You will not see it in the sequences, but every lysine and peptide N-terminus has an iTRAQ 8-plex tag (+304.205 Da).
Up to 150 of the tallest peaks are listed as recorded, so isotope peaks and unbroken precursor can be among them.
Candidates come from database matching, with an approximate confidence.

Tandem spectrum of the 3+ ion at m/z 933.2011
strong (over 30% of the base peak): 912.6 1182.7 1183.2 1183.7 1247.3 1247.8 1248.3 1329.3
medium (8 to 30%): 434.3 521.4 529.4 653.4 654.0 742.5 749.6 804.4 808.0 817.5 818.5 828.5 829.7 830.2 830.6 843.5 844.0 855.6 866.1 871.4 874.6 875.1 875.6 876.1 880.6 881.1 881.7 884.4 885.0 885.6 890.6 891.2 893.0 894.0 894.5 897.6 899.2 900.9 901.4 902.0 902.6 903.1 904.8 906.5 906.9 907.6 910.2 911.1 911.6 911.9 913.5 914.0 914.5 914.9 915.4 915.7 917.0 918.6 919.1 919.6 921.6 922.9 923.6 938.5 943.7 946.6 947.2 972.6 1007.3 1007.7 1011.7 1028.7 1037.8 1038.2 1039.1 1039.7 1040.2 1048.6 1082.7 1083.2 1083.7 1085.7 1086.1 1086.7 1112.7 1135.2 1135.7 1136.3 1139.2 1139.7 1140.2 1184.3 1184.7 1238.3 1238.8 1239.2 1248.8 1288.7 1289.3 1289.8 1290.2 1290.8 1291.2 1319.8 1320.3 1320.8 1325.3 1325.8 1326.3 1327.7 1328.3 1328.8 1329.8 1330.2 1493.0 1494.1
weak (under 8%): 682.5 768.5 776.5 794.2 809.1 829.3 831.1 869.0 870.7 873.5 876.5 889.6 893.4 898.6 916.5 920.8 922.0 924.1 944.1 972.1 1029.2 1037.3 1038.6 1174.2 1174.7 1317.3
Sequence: ESLSGQAATRPLVATVGLNVPASVR [99%]
Mods: only the fixed ones
Calculated mass: 2796.5764 Da
Mass error: +1.8 ppm
Intensity explained: 22%
Cleavages seen: 15 of 24
Measured neutral mass: 2796.581 Da
Residues the ladder does not order: G5-Q6, T9-R10, P11-V13, P21-R25
Peaks accounted for: y5 at 529.4, y7 at 742.5, y8 at 855.6, y9 at 912.6, y10 at 1011.7, y11 at 1112.7, y15 at 1493.0, y17 2+ at 875.6, y19 2+ at 946.6, y21 2+ at 1039.1, y22 2+ at 1082.7, y23 2+ at 1139.2, y24 2+ at 1182.7, b1 at 434.3, b2 at 521.4, b6 at 906.5, b8 at 1048.6, b13 2+ at 808.0, b14 2+ at 843.5, b15 2+ at 894.0, b16 2+ at 943.7, b17 2+ at 972.1, b18 2+ at 1028.7, b19 2+ at 1085.7, b20 2+ at 1135.2, b6-NH3 at 889.6, y12 or b21 2+ at 1183.7, y9 M+1 at 913.5, y15 M+1 at 1494.1

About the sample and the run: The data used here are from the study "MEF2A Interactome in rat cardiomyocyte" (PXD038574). The sample was prepared from Rattus norvegicus. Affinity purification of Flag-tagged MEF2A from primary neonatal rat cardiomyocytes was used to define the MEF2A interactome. Sample conditions: strain: Sprague Dawley; material: primary neonatal cardiomyocytes; treatment: anti-Flag immunoprecipitation; medium: DMEM/F12 with 10% fetal bovine serum; mixed conditions: 3 Flag-MEF2A transfected and 3 non-transfected control IPs. Digestion was done with trypsin. Instrument = Orbitrap Fusion; fragmentation = CID. Expect fragment mass errors of up to 0.5 m/z.